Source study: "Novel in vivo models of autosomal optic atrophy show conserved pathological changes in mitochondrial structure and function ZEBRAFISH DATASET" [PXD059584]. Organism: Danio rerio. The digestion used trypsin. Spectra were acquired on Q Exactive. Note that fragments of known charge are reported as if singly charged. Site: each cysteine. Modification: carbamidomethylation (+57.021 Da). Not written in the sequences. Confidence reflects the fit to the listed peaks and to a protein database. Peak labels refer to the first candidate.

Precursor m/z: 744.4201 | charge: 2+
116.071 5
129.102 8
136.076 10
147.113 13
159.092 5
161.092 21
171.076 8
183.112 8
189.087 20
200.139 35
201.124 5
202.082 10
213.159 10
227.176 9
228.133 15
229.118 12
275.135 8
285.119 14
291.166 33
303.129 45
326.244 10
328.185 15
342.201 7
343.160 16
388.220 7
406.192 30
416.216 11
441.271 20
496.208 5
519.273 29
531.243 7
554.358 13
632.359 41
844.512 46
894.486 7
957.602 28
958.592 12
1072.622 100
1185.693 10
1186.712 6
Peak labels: y1 +K 147.113 | y3 +GS 291.166 | y4 +D 406.192 | y5 +I 519.273 | y6 +L 632.359 | y8 +VL 844.512 | y9 +L 957.602 | y10 +D 1072.622 | b2 +TS 189.087 | b3 +N 303.129 | b4 +I 416.216 | b5 +D 531.243 | y1-H2O 129.102 | b2-H2O 171.076 | b3-H2O 285.119 | a2 161.092 | a3 275.135 | a4 388.220 | internal-NI-CO 200.139 | internal-ID-CO 201.124 | internal-SN 202.082 | internal-LV 213.159 | internal-LL 227.176 | internal-NI 228.133 | internal-ID 229.118 | internal-LVL 326.244 | internal-DLV 328.185 | internal-IDL 342.201 | internal-NID 343.160 | internal-IDLV 441.271
First choice: TSNIDLVLLIDGSK, 99%
Mods: none
Calculated mass: 1486.8243 Da
Species: Danio rerio
Precursor neutral mass: 1486.826 Da
Order taken from the database: T1-S2, V7-L8, G12-S13